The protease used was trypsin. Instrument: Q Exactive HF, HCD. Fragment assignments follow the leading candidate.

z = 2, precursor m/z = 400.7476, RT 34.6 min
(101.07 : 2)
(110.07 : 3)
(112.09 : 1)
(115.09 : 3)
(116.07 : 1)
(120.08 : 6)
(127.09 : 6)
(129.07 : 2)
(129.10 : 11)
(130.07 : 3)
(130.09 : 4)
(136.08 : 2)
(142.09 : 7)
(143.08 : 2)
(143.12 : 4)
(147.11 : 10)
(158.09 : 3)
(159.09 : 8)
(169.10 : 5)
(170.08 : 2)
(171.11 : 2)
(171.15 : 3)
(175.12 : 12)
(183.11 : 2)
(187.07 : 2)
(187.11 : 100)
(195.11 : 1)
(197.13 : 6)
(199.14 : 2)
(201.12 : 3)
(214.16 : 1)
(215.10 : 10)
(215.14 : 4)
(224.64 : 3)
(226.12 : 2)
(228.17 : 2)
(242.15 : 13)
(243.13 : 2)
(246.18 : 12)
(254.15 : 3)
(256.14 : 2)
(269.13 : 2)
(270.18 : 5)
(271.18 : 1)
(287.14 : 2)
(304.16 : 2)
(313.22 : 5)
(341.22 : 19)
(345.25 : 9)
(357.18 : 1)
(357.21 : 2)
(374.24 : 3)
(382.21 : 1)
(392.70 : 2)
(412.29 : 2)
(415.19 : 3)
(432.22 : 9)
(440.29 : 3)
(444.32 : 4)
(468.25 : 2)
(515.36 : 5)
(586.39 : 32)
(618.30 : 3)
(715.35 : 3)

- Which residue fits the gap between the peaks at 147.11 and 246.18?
  The residue mass of valine (V) is 99.07, which matches the gap of 99.07.

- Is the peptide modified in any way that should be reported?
  No, nothing to report.

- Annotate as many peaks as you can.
  147.11 = y1 +K; 246.18 = y2 +V; 345.25 = y3 +V; 444.32 = y4 +V; 515.36 = y5 +A; 586.39 = y6 +A; 215.10 = b2 +DV; 357.18 = b4 +AA; 129.10 = y1-H2O; 130.09 = y1-NH3; 228.17 = y2-H2O; 187.11 = a2; 115.09 = internal AA-CO; 143.08 = internal AA; 143.12 = internal VA-CO; 171.11 = internal VA; 171.15 = internal VV-CO; 199.14 = internal VV; 242.15 = internal VAA; 270.18 = internal AVV; 341.22 = internal VAAV

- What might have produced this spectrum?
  {"DVAAVVVK": "confident"}

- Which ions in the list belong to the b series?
  b2 and b4.

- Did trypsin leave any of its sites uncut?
  No missed sites.

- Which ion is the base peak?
  Peak at m/z 187.11, assigned a2: the first 2 residues (DV), charge 1+, minus CO.

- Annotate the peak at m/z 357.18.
  m/z 357.18, ion b4, the first 4 residues (DVAA), charge 1+.